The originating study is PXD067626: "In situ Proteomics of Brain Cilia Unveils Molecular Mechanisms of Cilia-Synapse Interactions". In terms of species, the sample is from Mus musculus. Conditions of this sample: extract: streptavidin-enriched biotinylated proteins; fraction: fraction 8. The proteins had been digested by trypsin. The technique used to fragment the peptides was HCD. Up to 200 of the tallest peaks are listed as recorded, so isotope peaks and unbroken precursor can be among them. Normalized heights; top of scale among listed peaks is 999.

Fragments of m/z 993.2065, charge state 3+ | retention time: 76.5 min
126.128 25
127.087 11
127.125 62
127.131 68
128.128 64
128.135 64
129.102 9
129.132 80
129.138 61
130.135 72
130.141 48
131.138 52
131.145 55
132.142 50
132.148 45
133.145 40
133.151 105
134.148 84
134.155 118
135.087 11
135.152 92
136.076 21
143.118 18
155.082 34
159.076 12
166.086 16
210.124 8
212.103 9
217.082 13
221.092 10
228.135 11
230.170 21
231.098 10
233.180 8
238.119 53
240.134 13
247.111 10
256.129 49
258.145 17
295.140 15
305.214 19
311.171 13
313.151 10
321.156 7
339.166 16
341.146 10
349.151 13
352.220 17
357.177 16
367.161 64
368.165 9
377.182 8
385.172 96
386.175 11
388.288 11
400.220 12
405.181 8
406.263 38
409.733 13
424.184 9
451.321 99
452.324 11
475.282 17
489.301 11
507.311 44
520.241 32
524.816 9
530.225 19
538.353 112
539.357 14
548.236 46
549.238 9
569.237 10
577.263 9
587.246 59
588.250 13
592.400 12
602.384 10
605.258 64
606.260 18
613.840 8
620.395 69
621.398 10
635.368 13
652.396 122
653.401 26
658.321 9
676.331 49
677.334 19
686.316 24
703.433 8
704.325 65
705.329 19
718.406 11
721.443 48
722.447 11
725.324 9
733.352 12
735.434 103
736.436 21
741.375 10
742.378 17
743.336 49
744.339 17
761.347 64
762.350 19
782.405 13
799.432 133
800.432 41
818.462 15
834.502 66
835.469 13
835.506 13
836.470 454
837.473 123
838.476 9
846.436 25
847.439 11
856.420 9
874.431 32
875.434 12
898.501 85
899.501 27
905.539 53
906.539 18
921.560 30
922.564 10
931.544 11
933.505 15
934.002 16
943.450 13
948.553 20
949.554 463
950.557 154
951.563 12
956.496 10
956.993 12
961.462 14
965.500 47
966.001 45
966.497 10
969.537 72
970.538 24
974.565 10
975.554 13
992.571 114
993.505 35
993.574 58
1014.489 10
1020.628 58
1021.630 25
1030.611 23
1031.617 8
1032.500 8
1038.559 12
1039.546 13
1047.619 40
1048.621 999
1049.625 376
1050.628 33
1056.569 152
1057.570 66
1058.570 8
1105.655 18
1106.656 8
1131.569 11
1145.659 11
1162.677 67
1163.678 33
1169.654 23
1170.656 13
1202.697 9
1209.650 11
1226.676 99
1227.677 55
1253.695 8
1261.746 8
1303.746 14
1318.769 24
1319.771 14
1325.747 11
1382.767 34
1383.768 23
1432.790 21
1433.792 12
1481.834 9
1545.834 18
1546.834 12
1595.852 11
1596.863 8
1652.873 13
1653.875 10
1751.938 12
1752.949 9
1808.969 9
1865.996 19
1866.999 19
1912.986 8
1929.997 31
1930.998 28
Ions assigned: 126.128 is reporter | 127.087 is int(PG-28) | 127.125 is reporter | 127.131 is reporter | 128.128 is reporter | 128.135 is reporter | 129.132 is reporter | 129.138 is reporter | 130.135 is reporter | 130.141 is reporter | 131.138 is reporter | 131.145 is reporter | 132.142 is reporter | 132.148 is reporter | 133.145 is reporter | 133.151 is reporter | 134.148 is reporter | 134.155 is reporter | 135.152 is reporter | 136.076 is imm Y | 155.082 is int(PG) | 159.076 is int(GT) | 217.082 is int(TD) | 221.092 is int(YG) | 231.098 is int(TE) | 238.119 is int(PGT-18) | 240.134 is int(GIS-18) | 247.111 is int(VM[Oxidation]) | 256.129 is int(PGT) | 258.145 is int(GIS) | 305.214 is whole tag | 377.182 is int(YGVG) | 385.172 is int(PGTE) | 386.175 is int(PGTE) isotope | 400.220 is y4^2 | 405.181 is int(SAVM[Oxidation]) | 406.263 is b1 | 451.321 is y1 | 452.324 is y1 isotope | 489.301 is b2-18 | 507.311 is b2 | 538.353 is y2 | 539.357 is y2 isotope | 548.236 is int(PGTEY) | 549.238 is int(PGTEY) isotope | 592.400 is a3 | 602.384 is b3-18 | 605.258 is int(PGTEYG) | 606.260 is int(PGTEYG) isotope | 613.840 is y9^2 | 620.395 is b3 | 621.398 is b3 isotope | 635.368 is y3-17 | 652.396 is y3 | 653.401 is y3 isotope | 703.433 is b4-18 | 721.443 is b4 | 722.447 is b4 isotope | 735.434 is y4-64 | 736.436 is y4-64 isotope | 782.405 is y4-17 | 799.432 is y4 | 800.432 is y4 isotope | 818.462 is b5-18 | 834.502 is y5-64 | 835.506 is y5-64 isotope | 836.470 is b5 | 837.473 is b5 isotope | 838.476 is b5 2nd isotope | 898.501 is y5 | 899.501 is y5 isotope | 905.539 is y6-64 | 906.539 is y6-64 isotope | 921.560 is a6 | 922.564 is a6 isotope | 931.544 is b6-18 | 933.505 is y16-64^2 | 934.002 is y16-64^2 isotope | 949.554 is b6 | 950.557 is b6 isotope | 951.563 is b6 2nd isotope | 956.496 is y16-18^2 | 956.993 is y16-18^2 isotope | 965.500 is y16^2 | 966.001 is y16^2 isotope | 966.497 is y16^2 2nd isotope | 969.537 is y6 | 970.538 is y6 isotope | 992.571 is y7-64 | 993.574 is y7-64 isotope | 1020.628 is a7 | 1021.630 is a7 isotope | 1030.611 is b7-18 | 1031.617 is b7-18 isotope | 1038.559 is y7-18 | 1039.546 is y7-17 | 1048.621 is b7 | 1049.625 is b7 isotope | 1050.628 is b7 2nd isotope | 1056.569 is y7 | 1057.570 is y7 isotope | 1058.570 is y7 2nd isotope | 1105.655 is y8-64 | 1106.656 is y8-64 isotope | 1162.677 is y9-64 | 1163.678 is y9-64 isotope | 1169.654 is y8 | 1170.656 is y8 isotope | 1202.697 is b9 | 1209.650 is y9-17 | 1226.676 is y9 | 1227.677 is y9 isotope | 1261.746 is y10-64 | 1303.746 is b10 | 1318.769 is y11-64 | 1319.771 is y11-64 isotope | 1325.747 is y10 | 1382.767 is y11 | 1383.768 is y11 isotope | 1432.790 is b11 | 1433.792 is b11 isotope | 1481.834 is y12-64 | 1545.834 is y12 | 1546.834 is y12 isotope | 1595.852 is b12 | 1596.863 is b12 isotope | 1652.873 is b13 | 1653.875 is b13 isotope | 1751.938 is b14 | 1752.949 is b14 isotope | 1808.969 is b15 | 1865.996 is y16-64 | 1866.999 is y16-64 isotope | 1929.997 is y16 | 1930.998 is y16 isotope
ID: [TMTpro]-TTLTDLVPGTEYGVGISAVM[Oxidation]NSK[TMTpro] (99%)
Monoisotopic mass: 2976.5975 Da
Explained intensity: 86%
Bonds covered: 21 of 22
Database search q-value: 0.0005
Protein match: Tenascin-R (Tnr, Q8BYI9)
Taxon: Mus musculus
Precursor neutral mass: 2976.598 Da